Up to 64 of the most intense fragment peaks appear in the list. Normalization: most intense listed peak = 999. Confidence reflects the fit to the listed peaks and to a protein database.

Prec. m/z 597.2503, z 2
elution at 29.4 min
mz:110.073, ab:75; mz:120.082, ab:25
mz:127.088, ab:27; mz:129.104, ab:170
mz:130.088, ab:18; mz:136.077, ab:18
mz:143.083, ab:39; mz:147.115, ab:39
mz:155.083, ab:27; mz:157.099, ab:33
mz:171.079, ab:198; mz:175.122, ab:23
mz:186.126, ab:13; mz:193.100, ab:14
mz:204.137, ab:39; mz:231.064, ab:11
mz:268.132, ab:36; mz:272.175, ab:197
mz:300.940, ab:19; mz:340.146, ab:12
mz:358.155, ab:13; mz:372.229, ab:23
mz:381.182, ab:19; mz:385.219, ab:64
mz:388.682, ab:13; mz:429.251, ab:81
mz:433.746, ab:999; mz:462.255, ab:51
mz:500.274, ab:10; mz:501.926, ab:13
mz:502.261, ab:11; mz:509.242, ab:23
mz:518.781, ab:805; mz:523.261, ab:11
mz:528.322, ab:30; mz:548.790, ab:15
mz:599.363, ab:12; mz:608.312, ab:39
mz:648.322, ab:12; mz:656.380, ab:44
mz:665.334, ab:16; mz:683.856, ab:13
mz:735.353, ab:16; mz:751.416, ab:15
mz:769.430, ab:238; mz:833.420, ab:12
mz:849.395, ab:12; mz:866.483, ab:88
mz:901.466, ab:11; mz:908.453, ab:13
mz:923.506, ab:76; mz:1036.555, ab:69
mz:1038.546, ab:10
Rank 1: DDNNSNFDPR
Certainty: 90%
Runners-up: none in contention
Elemental formula: C47H68N16O21
Calculated mass: 1192.4745 Da
Explained intensity: 8%
Measured neutral mass: 1192.486 Da
Interpreted peaks:
mz:110.073, ab:75, annotation:?; mz:120.082, ab:25, annotation:Imm-F
mz:127.088, ab:27, annotation:?; mz:129.104, ab:170, annotation:?
mz:130.088, ab:18, annotation:?; mz:136.077, ab:18, annotation:?
mz:143.083, ab:39, annotation:?; mz:147.115, ab:39, annotation:?
mz:155.083, ab:27, annotation:?; mz:157.099, ab:33, annotation:?
mz:171.079, ab:198, annotation:?; mz:175.122, ab:23, annotation:y1
mz:186.126, ab:13, annotation:?; mz:193.100, ab:14, annotation:?
mz:204.137, ab:39, annotation:?; mz:231.064, ab:11, annotation:b2
mz:268.132, ab:36, annotation:?; mz:272.175, ab:197, annotation:y2
mz:300.940, ab:19, annotation:?; mz:340.146, ab:12, annotation:?
mz:358.155, ab:13, annotation:?; mz:372.229, ab:23, annotation:?
mz:381.182, ab:19, annotation:?; mz:385.219, ab:64, annotation:?
mz:388.682, ab:13, annotation:?; mz:429.251, ab:81, annotation:?
mz:433.746, ab:999, annotation:?; mz:462.255, ab:51, annotation:?
mz:500.274, ab:10, annotation:?; mz:501.926, ab:13, annotation:?
mz:502.261, ab:11, annotation:?; mz:509.242, ab:23, annotation:?
mz:518.781, ab:805, annotation:?; mz:523.261, ab:11, annotation:?
mz:528.322, ab:30, annotation:?; mz:548.790, ab:15, annotation:?
mz:599.363, ab:12, annotation:?; mz:608.312, ab:39, annotation:?
mz:648.322, ab:12, annotation:y5; mz:656.380, ab:44, annotation:?
mz:665.334, ab:16, annotation:?; mz:683.856, ab:13, annotation:?
mz:735.353, ab:16, annotation:y6; mz:751.416, ab:15, annotation:?
mz:769.430, ab:238, annotation:?; mz:833.420, ab:12, annotation:?
mz:849.395, ab:12, annotation:y7; mz:866.483, ab:88, annotation:?
mz:901.466, ab:11, annotation:?; mz:908.453, ab:13, annotation:?
mz:923.506, ab:76, annotation:?; mz:1036.555, ab:69, annotation:?
mz:1038.546, ab:10, annotation:?

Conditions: Conditions of this sample: material: bacterial cells; medium: meat simulation medium; time: exponential growth phase. Protein digestion was performed with trypsin. Peptides were fragmented with HCD and the spectra were recorded on Q Exactive HF-X.